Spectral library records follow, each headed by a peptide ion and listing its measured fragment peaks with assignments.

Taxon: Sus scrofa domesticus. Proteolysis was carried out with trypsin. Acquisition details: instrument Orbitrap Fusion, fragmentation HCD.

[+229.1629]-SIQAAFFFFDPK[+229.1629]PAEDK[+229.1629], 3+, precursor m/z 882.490
110.071/16
120.081/35 <immonium F>
136.075/16
141.102/5
149.542/8
149.552/14
149.563/17
149.573/8
149.582/5
159.091/5
169.097/7
169.133/4
173.149/5
175.119/8
183.149/7
212.102/4
213.087/6
217.081/4
228.134/4
230.170/95 <cleaved tag>
248.180/14
312.156/4
313.243/7
315.259/5
317.202/9 <b1>
329.239/4
343.254/22
365.238/4
376.275/100 <y1>
386.259/28
402.290/5 <a2>
430.285/14 <b2>
433.297/4
447.310/7
455.317/11
456.337/12
463.306/9
473.327/6
476.246/6
481.742/13
489.358/4
491.301/7 <y2>
529.814/6
543.334/4
558.343/14 <b3>
572.322/6
592.351/8
597.348/9
601.384/5 <a4>
604.360/6
611.346/14
615.857/5
616.366/6
621.372/9
621.875/89 <y7²⁺>
629.379/14 <b4>
630.367/11
634.318/4
653.890/6
654.363/5
667.889/15
676.420/4
679.888/4
690.368/5
700.417/27 <b5>
701.362/7
716.415/6
725.907/4
745.390/7
747.440/6
752.449/6 <int. PK[+229.1629]PAE>
761.420/7
775.394/5
788.432/37 <y5>
815.406/13
818.443/6
830.436/16
843.546/17
847.484/11 <b6>
855.437/6
867.471/8 <int. PK[+229.1629]PAED>
872.528/6
873.447/14
876.469/5
912.582/5
962.472/9
986.539/14
994.549/9 <b7>
1033.511/9
1064.571/4
1085.619/8
1087.621/11
1099.620/4
1158.570/9
1220.623/4
1242.736/5 <y7>
1276.668/5
1307.763/4
1403.710/10 <b10>
1600.200/5
Estimated confidence: 0.99

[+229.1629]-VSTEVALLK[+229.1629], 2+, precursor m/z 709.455
102.055/3 <immonium E>
110.071/10
120.081/7
120.085/1
134.357/1
136.075/4
143.117/2
143.500/1
143.971/1
158.092/2
159.092/2
167.093/3
171.077/2
173.149/5
173.491/31
173.500/4
175.119/10
175.156/4
176.159/5
183.149/2
186.152/4
187.844/2
188.159/7
229.166/4
230.157/4
230.170/100 <cleaved tag>
231.898/2
245.130/2
248.180/17
301.243/26 <a1>
315.258/3
329.238/32 <b1>
343.254/2
355.585/2
365.210/3
365.237/2
372.279/2
376.275/50 <y1>
386.729/5
399.188/2
401.265/3
416.271/12 <b2>
422.721/7
434.258/2
451.695/3
451.839/2
464.773/3
473.293/2
473.330/2
475.343/2
487.271/2
488.236/3
489.322/3 <a3>
489.360/21 <y2>
492.750/5
494.830/2
517.316/8 <b3>
526.477/3
526.641/4
526.810/3
534.342/3
544.786/3
563.921/2
564.355/5
588.426/2
589.806/2
602.330/2
602.443/17 <y3>
614.383/2
618.364/6 <a4>
628.346/2 <b4-H2O>
644.345/4
646.360/38 <b4>
653.351/7
673.480/19 <y4>
676.350/3
676.846/4
687.437/2
688.206/3
700.448/5 <precursor-H2O²⁺>
717.431/4 <a5>
745.428/28 <b5>
772.545/9 <y5>
788.462/2
815.458/3
816.464/36 <b6>
901.588/6 <y6>
929.547/26 <b7>
1002.638/5 <y7>
1008.400/2
1042.633/11 <b8>
1054.534/2
1089.668/19 <y8>
1188.729/4
1242.772/3
1259.770/10
1259.927/2
1260.775/18
1261.776/19
1307.013/2
Estimated confidence: 0.99

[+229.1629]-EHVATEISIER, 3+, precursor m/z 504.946
101.071/4
102.055/4 <immonium E>
110.071/61 <immonium H>
112.087/5 <immonium R-NH3>
115.087/3
120.081/17
136.076/5
155.081/3
158.092/6 <y1-NH3>
159.091/10
167.092/3
170.120/3
173.128/7 <int. IS-CO>
173.149/5
173.493/19
175.119/40 <y1>
176.159/4
186.153/5
188.159/5
197.128/3
201.123/5 <int. IS>
203.102/3 <int. TE-CO>
213.087/3 <int. TE-H2O>
217.118/8
230.170/64 <cleaved tag>
231.097/8 <int. TE>
234.642/30
237.135/4 <int. HV>
243.134/3 <int. EI>
247.178/4
247.197/4
248.180/90
248.639/25 <b2²⁺>
267.108/3
269.124/4
272.192/5
284.124/3
284.176/6
287.135/7 <y2-NH3>
288.202/4
298.173/9 <b3²⁺>
304.161/6 <y2>
312.155/4
330.232/3
331.218/8 <a1>
333.692/7 <b4²⁺>
345.196/4
347.167/4
358.229/6
359.212/37 <b1>
365.238/9
367.229/7
375.210/12 <b5-H2O²⁺>
376.275/12
377.239/3
384.744/3
385.230/4
386.259/6
392.248/4
415.247/4
426.279/3
432.578/3
433.298/4
436.768/7
450.766/8
455.316/3
457.297/3
468.276/16 <a2>
476.268/4
487.306/3
495.273/3
496.271/100 <b2>
507.805/3
515.304/4
516.312/10
554.830/5
567.345/3 <a3>
568.830/10
582.819/3
595.340/10 <b3>
617.361/23 <y5>
618.835/3
621.364/4
623.332/3
640.354/4
653.854/3
659.394/4
666.375/4 <b4>
671.430/5
694.913/4
728.391/3 <y6-H2O>
731.432/4
743.942/3
746.403/12 <y6>
767.421/3 <b5>
768.481/4
847.450/18 <y7>
865.533/3
900.478/4 <y8-H2O>
918.485/13 <y8>
Estimated confidence: 0.99